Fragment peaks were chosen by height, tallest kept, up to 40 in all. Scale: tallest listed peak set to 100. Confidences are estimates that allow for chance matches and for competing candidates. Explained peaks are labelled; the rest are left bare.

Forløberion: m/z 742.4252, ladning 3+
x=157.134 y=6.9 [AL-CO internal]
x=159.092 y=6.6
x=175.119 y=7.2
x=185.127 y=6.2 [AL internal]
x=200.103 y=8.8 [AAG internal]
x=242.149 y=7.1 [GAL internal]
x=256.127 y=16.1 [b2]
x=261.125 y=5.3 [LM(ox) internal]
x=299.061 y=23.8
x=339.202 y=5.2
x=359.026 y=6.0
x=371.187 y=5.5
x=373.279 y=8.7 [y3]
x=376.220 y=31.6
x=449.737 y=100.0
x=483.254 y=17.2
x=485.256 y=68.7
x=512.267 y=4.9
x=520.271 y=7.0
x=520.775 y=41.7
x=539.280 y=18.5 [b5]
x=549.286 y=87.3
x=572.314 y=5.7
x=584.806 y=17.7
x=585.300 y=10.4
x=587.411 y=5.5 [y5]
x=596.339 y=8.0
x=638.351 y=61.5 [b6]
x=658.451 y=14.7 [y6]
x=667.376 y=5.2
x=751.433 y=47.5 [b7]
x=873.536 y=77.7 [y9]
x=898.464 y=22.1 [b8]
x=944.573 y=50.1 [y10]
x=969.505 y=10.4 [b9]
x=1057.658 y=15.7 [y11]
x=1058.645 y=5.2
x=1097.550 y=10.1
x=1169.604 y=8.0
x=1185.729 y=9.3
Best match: (cam)-TPSPVVLM(ox)AAGALAGSAATLLLK
Conf.: 50%
Neutral mass: 2224.254 Da

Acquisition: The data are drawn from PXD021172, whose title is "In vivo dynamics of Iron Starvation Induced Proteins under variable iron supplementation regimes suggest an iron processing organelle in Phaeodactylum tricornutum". The sample comes from Phaeodactylum tricornutum. Sample conditions: material: cells. Enzymatic digestion was performed using trypsin. Acquired on Q Exactive Plus.